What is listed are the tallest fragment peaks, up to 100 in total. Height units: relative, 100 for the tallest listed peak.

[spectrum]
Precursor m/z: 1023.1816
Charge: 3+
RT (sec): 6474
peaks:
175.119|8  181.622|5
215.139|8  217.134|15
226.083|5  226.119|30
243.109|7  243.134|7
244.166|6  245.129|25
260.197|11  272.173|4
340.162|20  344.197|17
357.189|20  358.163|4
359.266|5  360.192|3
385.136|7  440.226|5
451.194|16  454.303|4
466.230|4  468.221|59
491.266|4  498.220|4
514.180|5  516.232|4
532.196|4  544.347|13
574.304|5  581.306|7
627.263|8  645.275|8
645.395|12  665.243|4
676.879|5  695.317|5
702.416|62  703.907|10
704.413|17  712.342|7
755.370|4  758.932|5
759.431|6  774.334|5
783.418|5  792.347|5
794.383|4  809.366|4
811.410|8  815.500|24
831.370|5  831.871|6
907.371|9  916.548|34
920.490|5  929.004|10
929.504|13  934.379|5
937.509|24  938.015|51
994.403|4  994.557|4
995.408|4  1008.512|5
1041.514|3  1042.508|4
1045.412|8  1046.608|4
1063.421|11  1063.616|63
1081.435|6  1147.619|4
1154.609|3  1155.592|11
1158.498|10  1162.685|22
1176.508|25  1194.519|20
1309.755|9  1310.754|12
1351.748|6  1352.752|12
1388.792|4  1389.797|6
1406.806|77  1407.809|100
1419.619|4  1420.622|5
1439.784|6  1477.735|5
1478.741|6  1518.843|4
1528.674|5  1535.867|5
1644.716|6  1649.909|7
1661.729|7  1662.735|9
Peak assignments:
| m/z | ion |
|---|---|
| 260.20 | y2 +IK |
| 359.27 | y3 +V |
| 244.17 | y4(2+) +Q |
| 544.35 | y5 +G |
| 645.40 | y6 +T |
| 702.42 | y7 +G |
| 815.50 | y8 +L |
| 916.55 | y9 +T |
| 1063.62 | y10 +F |
| 1162.69 | y11 +V |
| 1309.76 | y12 +F |
| 1406.81 | y13 +P |
| 703.91 | y13(2+) |
| 937.51 | y17(2+) |
| 1477.74 | y27(2+) |
| 243.13 | b2 +LE |
| 358.16 | b3 +D |
| 516.23 | b5 +GT |
| 645.28 | b6 +E |
| 792.35 | b7 +F |
| 907.37 | b8 +D |
| 994.40 | b9 +S |
| 1081.44 | b10 +S |
| 1194.52 | b11 +L |
| 1419.62 | b13 +PQ |
| 1661.73 | b15 +NQ |
| 1388.79 | y13-18 |
| 758.93 | y14-18(2+) |
| 929.00 | y17-17(2+) |
| 498.22 | b5-18 |
| 627.26 | b6-18 |
| 774.33 | b7-18 |
| 1063.42 | b10-18 |
| 1176.51 | b11-18 |
| 1644.72 | b15-17 |
| 215.14 | a2 |
| 217.13 | internal PF-28 |
| 226.12 | internal PQ |
| 243.11 | internal QN |
| 245.13 | internal PF |
| 340.16 | internal PQN |
| 344.20 | internal PFV |
| 468.22 | internal PQNQ |
| 491.27 | internal PFVF |
| 712.34 | internal PQNQPF |
| 759.43 | y14-18(2+) isotope |
| 929.50 | y17-17(2+) isotope |
| 938.02 | y17(2+) isotope |
| 995.41 | b9 isotope |
| 1310.75 | y12 isotope |
| 1389.80 | y13-18 isotope |
| 1407.81 | y13 isotope |
| 1420.62 | b13 isotope |
| 1662.74 | b15 isotope |
Top hit: LEDGTEFDSSLPQNQPFVFTLGTGQVIK - almost certain, 99%
Theoretical neutral mass: 3066.5186 Da
Matched intensity: 77%
Backbone bonds with an ion: 23 of 27
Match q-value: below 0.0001
From protein: peptidylprolyl isomerase (Fkbp2, A0A9J7GU62)
Protein positions: 248-275
Neutral mass: 3066.523 Da

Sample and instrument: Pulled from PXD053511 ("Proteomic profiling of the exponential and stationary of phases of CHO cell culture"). Origin (species): Cricetulus griseus. The sample: strain: CHO-K1GS (non-antibody producing); material: cell pellet; medium: CD FortiCHO with 4 mM L-glutamine; treatment: cycloheximide before harvest; dose: 100 µg/ml for 5 min; time: 96 h (exponential phase). Enzyme: trypsin. Acquired on Orbitrap Eclipse with HCD.